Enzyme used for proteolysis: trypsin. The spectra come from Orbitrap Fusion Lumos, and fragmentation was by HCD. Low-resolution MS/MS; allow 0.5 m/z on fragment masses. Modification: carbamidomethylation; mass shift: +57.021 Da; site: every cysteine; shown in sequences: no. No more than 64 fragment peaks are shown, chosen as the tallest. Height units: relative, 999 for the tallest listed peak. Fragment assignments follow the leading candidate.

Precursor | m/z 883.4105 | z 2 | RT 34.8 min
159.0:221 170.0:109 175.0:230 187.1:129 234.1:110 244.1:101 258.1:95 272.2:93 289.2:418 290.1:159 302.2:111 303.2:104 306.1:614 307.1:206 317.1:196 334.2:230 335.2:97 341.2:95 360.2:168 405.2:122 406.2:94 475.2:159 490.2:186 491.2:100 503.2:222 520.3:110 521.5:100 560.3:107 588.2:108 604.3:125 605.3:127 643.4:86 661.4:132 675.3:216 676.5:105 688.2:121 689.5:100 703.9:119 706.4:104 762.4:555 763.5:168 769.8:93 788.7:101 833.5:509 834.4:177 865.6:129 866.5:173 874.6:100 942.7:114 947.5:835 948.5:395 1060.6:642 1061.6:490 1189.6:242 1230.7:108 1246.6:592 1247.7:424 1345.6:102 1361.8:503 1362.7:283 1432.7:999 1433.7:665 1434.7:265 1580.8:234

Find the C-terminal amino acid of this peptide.
R, arginine.

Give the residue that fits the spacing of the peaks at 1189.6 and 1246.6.
The difference is 57.0, which corresponds to glycine (G), residue mass 57.0.

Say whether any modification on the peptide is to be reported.
No, nothing to report.

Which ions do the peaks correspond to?
175.0 = y1, 272.2 = y2-18, 306.1 = a2, 334.2 = b2, 405.2 = b3, 490.2 = y4, 520.3 = b4, 560.3 = b5-17, 604.3 = y5, 675.3 = y6, 676.5 = y6 13C, 688.2 = b6-18, 706.4 = b6, 762.4 = y7, 763.5 = y7 13C, 833.5 = y8, 834.4 = y8 13C, 874.6 = parent-18^2+, 947.5 = y9, 948.5 = y9 13C, 1060.6 = y10, 1061.6 = y10 13C, 1189.6 = y11, 1246.6 = y12, 1247.7 = y12 13C, 1345.6 = b13-18, 1361.8 = y13, 1362.7 = y13 13C, 1432.7 = y14, 1433.7 = y14 13C

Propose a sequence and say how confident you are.
WFADGELNASANSLDR [99%]

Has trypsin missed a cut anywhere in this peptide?
It has none.

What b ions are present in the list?
b2, b3, b4 and b6.

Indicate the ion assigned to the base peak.
For m/z 1432.7, the assignment is y14: the last 14 residues (ADGELNASANSLDR), charge 1+.

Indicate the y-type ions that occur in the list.
y1, y4, y5, y6, y7, y8, y9, y10, y11, y12, y13 and y14.